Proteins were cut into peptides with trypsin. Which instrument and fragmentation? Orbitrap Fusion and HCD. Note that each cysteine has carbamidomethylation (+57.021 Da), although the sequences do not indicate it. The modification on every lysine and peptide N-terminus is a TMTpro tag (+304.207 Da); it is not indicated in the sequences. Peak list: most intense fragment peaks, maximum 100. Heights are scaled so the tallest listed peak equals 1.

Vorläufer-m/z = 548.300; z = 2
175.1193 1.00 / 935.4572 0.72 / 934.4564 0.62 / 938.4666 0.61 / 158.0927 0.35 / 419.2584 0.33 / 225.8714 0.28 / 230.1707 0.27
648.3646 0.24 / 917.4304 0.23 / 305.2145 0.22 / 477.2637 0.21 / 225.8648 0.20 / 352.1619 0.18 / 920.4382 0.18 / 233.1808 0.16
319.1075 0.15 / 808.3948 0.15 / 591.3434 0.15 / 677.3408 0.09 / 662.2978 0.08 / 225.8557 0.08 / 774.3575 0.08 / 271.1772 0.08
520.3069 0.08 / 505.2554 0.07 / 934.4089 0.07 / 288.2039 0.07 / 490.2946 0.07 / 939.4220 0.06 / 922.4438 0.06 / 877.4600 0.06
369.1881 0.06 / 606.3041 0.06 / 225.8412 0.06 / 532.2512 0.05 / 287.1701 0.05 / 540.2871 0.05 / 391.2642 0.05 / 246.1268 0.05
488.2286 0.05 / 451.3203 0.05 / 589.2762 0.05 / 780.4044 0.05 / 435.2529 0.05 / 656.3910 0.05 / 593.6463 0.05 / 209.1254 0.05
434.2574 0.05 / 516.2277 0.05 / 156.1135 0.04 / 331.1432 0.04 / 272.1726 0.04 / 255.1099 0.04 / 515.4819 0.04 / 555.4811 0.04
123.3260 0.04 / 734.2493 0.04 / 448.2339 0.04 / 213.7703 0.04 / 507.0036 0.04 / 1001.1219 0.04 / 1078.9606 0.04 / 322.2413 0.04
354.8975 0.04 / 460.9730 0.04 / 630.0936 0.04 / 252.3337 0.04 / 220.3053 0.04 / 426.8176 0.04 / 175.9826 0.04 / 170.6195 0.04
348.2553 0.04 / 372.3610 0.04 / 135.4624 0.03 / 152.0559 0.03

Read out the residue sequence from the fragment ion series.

Precursor at m/z 548.300 and 2+, hence neutral mass 1094.585 Da.

Beginning at water plus a proton (19.018), read the y ions from the C-terminus:
y1 175.1193: +156.1015 = R
y2 288.2039: +113.0846 = L/I
y3 448.2339: +160.0300 = C(+57.02)
y4 505.2554: +57.0215 = G
y5 606.3041: +101.0487 = T
y6 677.3408: +71.0367 = A
Difference between MH+ and the last y ion: 418.25 = N with the terminal +304.21

Reading from the N-terminal end, the b series starts at a proton (1.007):
b1 419.2584: +418.2511 = N with the terminal +304.21
b2 490.2946: +71.0362 = A
b3 591.3434: +101.0488 = T
b4 648.3646: +57.0212 = G
b5 808.3948: +160.0302 = C(+57.02)
Mass difference, last b ion to MH+ minus H2O: 269.19 = a gap (could be L/I + R, in either order)

The match is NATGCLR (calculated mass 1094.583 Da). Note that the steps do not separate L from I.

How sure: near certain, 98%
Peak labels: y1 at 175.1193, y2 at 288.2039, y3 at 448.2339, y4 at 505.2554, y5 at 606.3041, y6 at 677.3408, b1 at 419.2584, b2 at 490.2946, b3 at 591.3434, b4 at 648.3646, b5 at 808.3948, y1-NH3 at 158.0927, y2-NH3 at 271.1772, y4-NH3 at 488.2286, y5-NH3 at 589.2762, a1 at 391.2642, a5 at 780.4044, int TGC at 319.1075, int GCL at 331.1432, intact tag at 305.2145